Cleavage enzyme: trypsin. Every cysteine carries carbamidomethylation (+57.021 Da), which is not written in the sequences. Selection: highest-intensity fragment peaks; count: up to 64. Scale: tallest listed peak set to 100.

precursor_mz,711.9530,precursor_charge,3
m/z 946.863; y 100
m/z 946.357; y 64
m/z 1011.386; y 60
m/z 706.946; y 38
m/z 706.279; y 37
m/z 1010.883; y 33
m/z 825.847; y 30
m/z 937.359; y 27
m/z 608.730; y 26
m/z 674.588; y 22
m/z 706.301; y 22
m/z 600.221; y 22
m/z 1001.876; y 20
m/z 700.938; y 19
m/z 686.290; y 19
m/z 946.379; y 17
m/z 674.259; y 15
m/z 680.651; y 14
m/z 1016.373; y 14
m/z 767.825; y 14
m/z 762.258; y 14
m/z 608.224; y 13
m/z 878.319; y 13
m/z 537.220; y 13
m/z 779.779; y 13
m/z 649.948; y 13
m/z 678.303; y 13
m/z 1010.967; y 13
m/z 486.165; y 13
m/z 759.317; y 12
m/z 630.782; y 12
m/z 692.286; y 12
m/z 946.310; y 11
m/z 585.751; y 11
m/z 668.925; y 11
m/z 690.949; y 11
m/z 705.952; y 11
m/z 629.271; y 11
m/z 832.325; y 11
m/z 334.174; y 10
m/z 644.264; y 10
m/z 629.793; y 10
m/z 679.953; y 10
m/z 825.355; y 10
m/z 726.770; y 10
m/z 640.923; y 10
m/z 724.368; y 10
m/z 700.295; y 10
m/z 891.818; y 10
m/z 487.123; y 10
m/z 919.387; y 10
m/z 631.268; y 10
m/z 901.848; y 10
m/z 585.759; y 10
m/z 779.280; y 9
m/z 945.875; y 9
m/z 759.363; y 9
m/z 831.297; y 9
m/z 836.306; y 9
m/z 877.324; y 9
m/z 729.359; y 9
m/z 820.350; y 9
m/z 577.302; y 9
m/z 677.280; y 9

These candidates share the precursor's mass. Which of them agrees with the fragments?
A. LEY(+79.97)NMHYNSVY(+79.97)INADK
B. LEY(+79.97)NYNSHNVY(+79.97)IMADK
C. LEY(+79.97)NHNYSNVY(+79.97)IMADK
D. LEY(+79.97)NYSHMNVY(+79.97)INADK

LEY(+79.97)NYNSHNVY(+79.97)IMADK, candidate B. b and y ions matched: 4 for A, 12 for B, 8 for C and 5 for D.

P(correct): 0.98
Assigned peaks:
  486.165 b(3)+
  487.123 int(EY(+79.97)N)
  577.302 y(5)+
  585.751 y(9)++
  608.224 b(9)++
  629.271 y(10)++
  674.259 y(15)+++
  674.588 y(15)+++ M+1
  677.280 y(11)-H2O++
  686.290 y(11)++
  705.952 p-H2O+++
  706.279 p-NH3+++
  759.317 y(12)-NH3++
  767.825 y(12)++
  779.280 b(11)++
  779.779 b(11)++ M+1
  877.324 b(6)+
  919.387 y(7)+
  937.359 y(14)-H2O++
  946.357 y(14)++
  946.863 y(14)++ M+1
  1001.876 y(15)-H2O++
  1010.883 y(15)++
  1011.386 y(15)++ M+1